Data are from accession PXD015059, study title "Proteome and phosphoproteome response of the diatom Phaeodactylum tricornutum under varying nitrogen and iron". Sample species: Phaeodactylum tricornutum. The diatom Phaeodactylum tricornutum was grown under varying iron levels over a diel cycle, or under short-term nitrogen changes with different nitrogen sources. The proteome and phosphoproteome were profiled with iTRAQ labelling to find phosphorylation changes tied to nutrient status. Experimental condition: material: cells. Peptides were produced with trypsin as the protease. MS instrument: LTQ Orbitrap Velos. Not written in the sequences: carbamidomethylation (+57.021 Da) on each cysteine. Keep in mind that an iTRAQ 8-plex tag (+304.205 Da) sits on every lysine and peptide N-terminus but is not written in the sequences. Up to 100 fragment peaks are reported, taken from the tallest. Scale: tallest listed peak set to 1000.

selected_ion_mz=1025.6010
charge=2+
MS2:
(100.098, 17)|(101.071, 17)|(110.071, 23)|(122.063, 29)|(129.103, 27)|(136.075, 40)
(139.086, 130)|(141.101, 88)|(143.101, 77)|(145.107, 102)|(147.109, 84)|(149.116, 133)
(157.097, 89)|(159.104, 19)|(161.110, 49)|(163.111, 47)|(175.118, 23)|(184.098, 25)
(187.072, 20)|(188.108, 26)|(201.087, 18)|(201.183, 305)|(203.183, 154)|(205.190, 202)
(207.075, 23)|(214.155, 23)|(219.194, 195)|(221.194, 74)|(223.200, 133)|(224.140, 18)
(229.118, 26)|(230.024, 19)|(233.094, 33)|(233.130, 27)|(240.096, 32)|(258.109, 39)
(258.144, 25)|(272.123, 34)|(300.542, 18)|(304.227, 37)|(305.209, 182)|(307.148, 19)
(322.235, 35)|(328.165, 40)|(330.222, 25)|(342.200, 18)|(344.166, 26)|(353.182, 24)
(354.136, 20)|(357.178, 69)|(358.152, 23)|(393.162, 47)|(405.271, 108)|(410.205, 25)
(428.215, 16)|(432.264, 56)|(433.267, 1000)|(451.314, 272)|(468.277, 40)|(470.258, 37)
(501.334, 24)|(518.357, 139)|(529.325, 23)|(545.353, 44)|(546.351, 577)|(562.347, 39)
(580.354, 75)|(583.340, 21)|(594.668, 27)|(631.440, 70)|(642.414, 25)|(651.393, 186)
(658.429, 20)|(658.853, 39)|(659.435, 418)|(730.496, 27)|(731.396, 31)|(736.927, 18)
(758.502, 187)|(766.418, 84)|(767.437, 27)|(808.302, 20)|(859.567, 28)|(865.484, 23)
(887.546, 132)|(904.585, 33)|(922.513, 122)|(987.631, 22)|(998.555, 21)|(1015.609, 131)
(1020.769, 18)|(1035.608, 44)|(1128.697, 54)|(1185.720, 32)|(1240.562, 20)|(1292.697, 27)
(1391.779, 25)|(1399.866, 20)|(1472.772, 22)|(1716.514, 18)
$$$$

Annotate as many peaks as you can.
451.314  y_1
580.354  y_2
651.393  y_3
766.418  y_4
865.484  y_5
922.513  y_6
1035.608  y_7
1292.697  y_9
1391.779  y_10
433.267  b_1
546.351  b_2
659.435  b_3
758.502  b_4
887.546  b_5
1015.609  b_6
1128.697  b_7
1185.720  b_8
562.347  y_2-H2O
529.325  b_2-NH3
642.414  b_3-NH3
405.271  a_1
518.357  a_2
631.440  a_3
129.103  int. GV-CO
157.097  int. GV
187.072  int. DA
201.087  int. AE
229.118  int. VE
240.096  int. EQ-H2O
258.109  int. EQ
272.123  int. GVD
342.200  int. IVE
470.258  int. IVEQ
101.071  Imm-Q
305.209  intact tag

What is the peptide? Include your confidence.
QIIVEQLGVDAEK, 0.99